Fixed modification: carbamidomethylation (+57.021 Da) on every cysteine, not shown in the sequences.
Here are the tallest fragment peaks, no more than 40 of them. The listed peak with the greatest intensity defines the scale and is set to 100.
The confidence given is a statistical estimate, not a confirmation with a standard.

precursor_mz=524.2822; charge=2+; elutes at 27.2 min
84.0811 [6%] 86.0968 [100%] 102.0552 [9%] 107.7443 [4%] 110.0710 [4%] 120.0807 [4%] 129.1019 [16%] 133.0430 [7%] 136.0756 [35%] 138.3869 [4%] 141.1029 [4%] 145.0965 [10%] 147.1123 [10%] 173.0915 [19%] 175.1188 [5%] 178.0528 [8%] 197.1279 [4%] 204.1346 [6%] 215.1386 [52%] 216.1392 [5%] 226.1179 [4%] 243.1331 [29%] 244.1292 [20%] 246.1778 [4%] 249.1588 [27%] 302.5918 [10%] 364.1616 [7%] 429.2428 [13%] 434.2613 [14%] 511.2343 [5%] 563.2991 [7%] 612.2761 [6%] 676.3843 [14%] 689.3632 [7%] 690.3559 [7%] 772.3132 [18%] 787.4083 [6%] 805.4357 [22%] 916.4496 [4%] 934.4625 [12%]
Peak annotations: {"y(1)+ +K": 147.1123, "y(2)+ +V": 246.1778, "y(4)+ +ST": 434.2613, "y(5)+ +E": 563.2991, "y(6)+ +L": 676.3843, "y(7)+ +E": 805.4357, "y(8)+ +E": 934.4625, "b(2)+ +LE": 243.1331, "y(1)-H2O+": 129.1019, "y(7)-H2O+": 787.4083, "y(8)-H2O+": 916.4496, "a(2)+": 215.1386, "imm(K-NH3)": 84.0811, "imm(L/I)": 86.0968, "imm(E)": 102.0552}
Likeliest peptide: LEELESTVK, 99%
Monoisotopic mass: 1046.5496 Da
Matched intensity: 56%
Bond coverage: 7 of 8
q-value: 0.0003
Protein: Eukaryotic translation initiation factor 3 subunit C (NIP1, A0A1L9UYV2)
Protein positions: 88-96
Taxon: Aspergillus brasiliensis
Observed mass: 1046.550 Da
Looks chimeric with: YICTFCGK, charge 2, m/z 524.73; its peaks: y(2)+ 204.1346, y(3)+ 364.1616, y(4)+ 511.2343, y(5)+ 612.2761, y(6)+ 772.3132

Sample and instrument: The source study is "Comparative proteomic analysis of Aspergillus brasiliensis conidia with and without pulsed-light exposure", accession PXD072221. The sample material stems from Aspergillus brasiliensis CBS 101740. Recorded for this sample: strain: CBS 101740; material: conidia; treatment: untreated control; dose: 0 J/cm2. Digested with trypsin. The data come from Q Exactive HF.